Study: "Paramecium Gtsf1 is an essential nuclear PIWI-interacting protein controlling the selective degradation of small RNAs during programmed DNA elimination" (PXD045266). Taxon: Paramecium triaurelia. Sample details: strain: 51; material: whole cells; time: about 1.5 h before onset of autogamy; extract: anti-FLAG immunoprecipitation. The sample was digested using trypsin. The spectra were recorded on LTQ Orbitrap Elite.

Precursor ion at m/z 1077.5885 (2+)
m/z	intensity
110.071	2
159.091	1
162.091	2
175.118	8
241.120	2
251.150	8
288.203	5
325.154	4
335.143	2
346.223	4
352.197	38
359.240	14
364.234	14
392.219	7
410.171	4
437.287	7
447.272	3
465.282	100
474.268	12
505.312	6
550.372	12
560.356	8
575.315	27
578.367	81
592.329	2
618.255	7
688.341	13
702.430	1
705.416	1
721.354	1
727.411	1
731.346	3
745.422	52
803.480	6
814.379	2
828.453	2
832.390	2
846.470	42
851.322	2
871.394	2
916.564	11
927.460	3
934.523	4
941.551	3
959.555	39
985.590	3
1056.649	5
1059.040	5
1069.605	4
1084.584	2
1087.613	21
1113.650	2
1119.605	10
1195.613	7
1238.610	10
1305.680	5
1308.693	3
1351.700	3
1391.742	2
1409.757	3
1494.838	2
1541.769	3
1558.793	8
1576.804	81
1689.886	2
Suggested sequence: TIHLIPQLC(triox)QLTGLTDAIR (90%)
PTMs: trioxidation on C9 | Molecular formula: C93H160N26O30S | Calculated mass: 2153.1514 Da | Precursor error: +5.1 ppm | Intensity explained: 86% | Bonds covered: 14 of 18
Ions assigned:
y1: 175.118
y2: 288.203
y3: 359.240
y4: 474.268
y5: 575.315
y7: 745.422
y8: 846.470
y9: 959.555
y10: 1087.613
y11: 1238.610
y12: 1351.700
y14: 1576.804
y15: 1689.886
b3: 352.197
b4: 465.282
b5: 578.367
b7: 803.480
b8: 916.564
b10: 1195.613
b11: 1308.693
b12: 1409.757
y7-H2O: 727.411
y8-H2O: 828.453
y9-H2O: 941.551
y10-H2O: 1069.605
y14-H2O: 1558.793
b4-H2O: 447.272
b5-H2O: 560.356
b12-H2O: 1391.742
a4: 437.287
a5: 550.372
internal IH: 251.150
internal IHL: 364.234
internal PQLC(triox)Q: 618.255
immonium H: 110.071